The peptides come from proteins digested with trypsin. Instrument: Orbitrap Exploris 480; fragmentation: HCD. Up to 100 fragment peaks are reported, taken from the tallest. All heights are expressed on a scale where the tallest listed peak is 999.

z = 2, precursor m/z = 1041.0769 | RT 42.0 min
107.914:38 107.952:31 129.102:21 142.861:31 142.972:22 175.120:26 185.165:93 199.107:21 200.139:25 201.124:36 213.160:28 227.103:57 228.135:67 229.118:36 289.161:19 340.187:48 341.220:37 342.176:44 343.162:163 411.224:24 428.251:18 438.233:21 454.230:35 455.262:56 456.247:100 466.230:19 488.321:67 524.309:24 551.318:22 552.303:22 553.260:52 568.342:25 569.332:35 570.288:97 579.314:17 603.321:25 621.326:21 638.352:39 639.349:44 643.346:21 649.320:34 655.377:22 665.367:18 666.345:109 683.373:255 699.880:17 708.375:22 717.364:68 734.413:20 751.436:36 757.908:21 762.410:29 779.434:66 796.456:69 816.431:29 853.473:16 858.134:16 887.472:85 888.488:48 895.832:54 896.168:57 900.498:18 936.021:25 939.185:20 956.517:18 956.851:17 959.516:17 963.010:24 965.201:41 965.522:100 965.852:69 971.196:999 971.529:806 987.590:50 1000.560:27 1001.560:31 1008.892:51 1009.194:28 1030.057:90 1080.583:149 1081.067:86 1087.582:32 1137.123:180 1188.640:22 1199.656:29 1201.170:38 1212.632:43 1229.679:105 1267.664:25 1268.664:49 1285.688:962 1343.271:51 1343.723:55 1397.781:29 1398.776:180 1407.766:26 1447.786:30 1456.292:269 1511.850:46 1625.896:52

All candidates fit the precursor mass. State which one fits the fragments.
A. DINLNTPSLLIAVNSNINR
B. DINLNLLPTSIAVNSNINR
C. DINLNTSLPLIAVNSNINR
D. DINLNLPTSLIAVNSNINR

Option: B; peptide: DINLNLLPTSIAVNSNINR. b and y ions matched in the spectrum: 13 for A, 21 for B, 13 for C and 16 for D.

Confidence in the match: 0.99
Peak annotations:
- 175.12: y1
- 201.12: a2
- 229.12: b2
- 289.16: y2
- 341.22: int INL
- 342.18: int NLN
- 343.16: b3
- 428.25: a4
- 438.23: b4-18
- 455.26: int INLN
- 456.25: b4
- 553.26: b5-17
- 569.33: int PTSIAV
- 570.29: b5
- 603.32: y5
- 643.35: y12^2+
- 655.38: a6
- 665.37: b6-18
- 666.35: b6-17
- 683.37: b6
- 699.88: y13^2+
- 717.36: y6
- 779.43: b7-17
- 796.46: b7
- 816.43: y7
- 887.47: y8
- 1000.56: y9
- 1001.56: y9 13C
- 1087.58: y10
- 1188.64: y11
- 1267.66: y12-18
- 1268.66: y12-17
- 1285.69: y12
- 1398.78: y13
- 1511.85: y14
- 1625.90: y15